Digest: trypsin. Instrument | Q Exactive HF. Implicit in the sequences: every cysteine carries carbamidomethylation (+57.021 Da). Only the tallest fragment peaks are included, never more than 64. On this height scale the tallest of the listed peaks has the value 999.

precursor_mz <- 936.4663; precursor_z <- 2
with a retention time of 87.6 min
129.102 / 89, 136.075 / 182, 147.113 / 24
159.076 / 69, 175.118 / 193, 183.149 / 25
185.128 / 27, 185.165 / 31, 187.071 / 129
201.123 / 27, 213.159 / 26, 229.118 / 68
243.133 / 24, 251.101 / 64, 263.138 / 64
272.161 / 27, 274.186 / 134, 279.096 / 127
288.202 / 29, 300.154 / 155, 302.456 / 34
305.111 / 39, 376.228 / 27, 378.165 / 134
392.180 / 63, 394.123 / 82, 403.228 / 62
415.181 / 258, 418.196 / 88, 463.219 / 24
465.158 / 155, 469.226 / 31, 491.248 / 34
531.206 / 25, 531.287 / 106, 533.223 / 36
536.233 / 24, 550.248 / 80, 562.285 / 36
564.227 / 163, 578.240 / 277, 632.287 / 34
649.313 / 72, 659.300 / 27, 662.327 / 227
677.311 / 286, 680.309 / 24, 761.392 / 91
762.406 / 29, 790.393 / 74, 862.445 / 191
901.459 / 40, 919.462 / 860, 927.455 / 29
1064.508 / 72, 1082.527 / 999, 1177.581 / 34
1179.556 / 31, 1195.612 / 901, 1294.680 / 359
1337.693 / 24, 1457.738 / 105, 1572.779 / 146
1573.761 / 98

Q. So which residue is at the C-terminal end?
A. R, arginine.

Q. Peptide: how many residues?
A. Number of residues: 16.

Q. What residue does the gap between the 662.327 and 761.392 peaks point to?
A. The separation is 99.065, consistent with valine (V) at residue mass 99.068.

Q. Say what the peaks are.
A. 175.118 is y1; 274.186 is y2; 403.228 is y3; 531.287 is y4; 662.327 is y5; 761.392 is y6; 862.445 is y7; 919.462 is y8; 1082.527 is y9; 1195.612 is y10; 1294.680 is y11; 1457.738 is y12; 1572.779 is y13; 187.071 is b2; 300.154 is b3; 415.181 is b4; 578.240 is b5; 677.311 is b6; 790.393 is b7; 901.459 is y8-H2O; 1064.508 is y9-H2O; 659.300 is b6-H2O; 159.076 is a2; 272.161 is a3; 550.248 is a5; 649.313 is a6; 762.406 is a7; 927.455 is precursor-H2O^2+; 185.128 is int(AI); 185.165 is int(VI-CO); 201.123 is int(TV); 213.159 is int(VI); 229.118 is int(ID); 251.101 is int(DY-CO); 263.138 is int(YV); 279.096 is int(DY); 378.165 is int(DYV); 392.180 is int(IDY); 463.219 is int(AIDY); 491.248 is int(IDYV); 136.075 is Imm-Y

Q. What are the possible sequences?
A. DAIDYVIYGTVMQEVR
Confidence in the match: 99%
Close rivals: -

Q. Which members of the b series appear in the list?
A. b2, b3, b4, b5, b6 and b7.